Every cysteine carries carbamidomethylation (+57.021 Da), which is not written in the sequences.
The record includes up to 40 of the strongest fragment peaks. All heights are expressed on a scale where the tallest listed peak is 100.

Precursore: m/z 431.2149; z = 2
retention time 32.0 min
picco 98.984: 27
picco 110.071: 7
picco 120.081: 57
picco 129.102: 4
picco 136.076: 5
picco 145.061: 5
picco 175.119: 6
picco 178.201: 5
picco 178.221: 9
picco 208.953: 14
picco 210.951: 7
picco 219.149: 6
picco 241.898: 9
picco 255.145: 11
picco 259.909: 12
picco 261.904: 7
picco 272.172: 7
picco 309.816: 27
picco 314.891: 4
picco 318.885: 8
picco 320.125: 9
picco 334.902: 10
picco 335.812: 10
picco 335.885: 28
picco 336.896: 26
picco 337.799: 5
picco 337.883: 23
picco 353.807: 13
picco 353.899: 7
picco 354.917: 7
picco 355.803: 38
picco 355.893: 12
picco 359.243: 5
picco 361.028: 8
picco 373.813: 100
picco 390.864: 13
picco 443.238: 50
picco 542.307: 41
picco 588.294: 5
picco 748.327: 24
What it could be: {"DGFVGNPR": "fairly confident, 95%"}
Modifications: none | Formula: C37H56N12O12 | Theoretical neutral mass: 860.4141 Da | Mass error: +1.4 ppm | Residues whose order the peaks leave open: D1-F3, G5-N6
Assigned peaks:
* 175.119 = y1
* 272.172 = y2
* 443.238 = y4
* 542.307 = y5
* 320.125 = b3
* 255.145 = y2-NH3
* 145.061 = a2
* 120.081 = imm. F

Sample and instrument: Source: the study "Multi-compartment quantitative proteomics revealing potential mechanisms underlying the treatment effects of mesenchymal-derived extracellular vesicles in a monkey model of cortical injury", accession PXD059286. The sample analysed here came from Macaca mulatta. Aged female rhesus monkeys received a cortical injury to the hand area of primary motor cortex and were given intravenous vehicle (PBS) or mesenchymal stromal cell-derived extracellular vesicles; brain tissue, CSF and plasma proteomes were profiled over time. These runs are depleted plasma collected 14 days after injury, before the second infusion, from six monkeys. Conditions of this sample: material: depleted plasma; health: cortical injury of primary motor cortex; time: 14 days after injury (before second infusion). Protein cleavage by trypsin. Instrument: Orbitrap Fusion Lumos; fragmentation: HCD.